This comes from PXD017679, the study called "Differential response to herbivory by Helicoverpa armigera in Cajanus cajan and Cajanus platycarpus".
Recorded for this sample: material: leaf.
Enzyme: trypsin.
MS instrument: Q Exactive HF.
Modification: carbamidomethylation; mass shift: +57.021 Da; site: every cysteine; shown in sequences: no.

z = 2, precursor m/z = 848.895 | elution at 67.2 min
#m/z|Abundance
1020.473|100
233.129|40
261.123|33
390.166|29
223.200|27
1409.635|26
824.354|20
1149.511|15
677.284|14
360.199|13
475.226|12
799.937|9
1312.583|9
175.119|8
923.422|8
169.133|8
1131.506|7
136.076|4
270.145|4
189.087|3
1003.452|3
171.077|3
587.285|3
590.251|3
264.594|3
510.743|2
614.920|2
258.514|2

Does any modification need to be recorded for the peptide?
No, none.

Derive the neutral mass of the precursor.
M = (m/z − 1.00728) × 2 = 1695.775 Da.

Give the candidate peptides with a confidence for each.
1. TSVPYEPVFSDDNAR, 0.99

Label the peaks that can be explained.
y1+: 175.119
y3+: 360.199
y4+: 475.226
y5+: 590.251
y6+: 677.284
y7+: 824.354
y8+: 923.422
y9+: 1020.473
y9++: 510.743
y10+: 1149.511
y11+: 1312.583
y12+: 1409.635
b2+: 189.087
y9-NH3+: 1003.452
y10-H2O+: 1131.506
b2-H2O+: 171.077
b3-H2O+: 270.145
int. PY-CO: 233.129
int. PY: 261.123
int. PYE: 390.166
imm(Y): 136.076

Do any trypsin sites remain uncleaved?
Zero.

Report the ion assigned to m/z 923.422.
The peak at m/z 923.422 comes from y8+, that is, the last 8 residues (VFSDDNAR), charge 1+.

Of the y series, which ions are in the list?
y1, y3, y4, y5, y6, y7, y8, y9, y10, y11 and y12.

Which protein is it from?
3-isopropylmalate dehydratase (KK1_023173, A0A151T120), residues 241 to 255.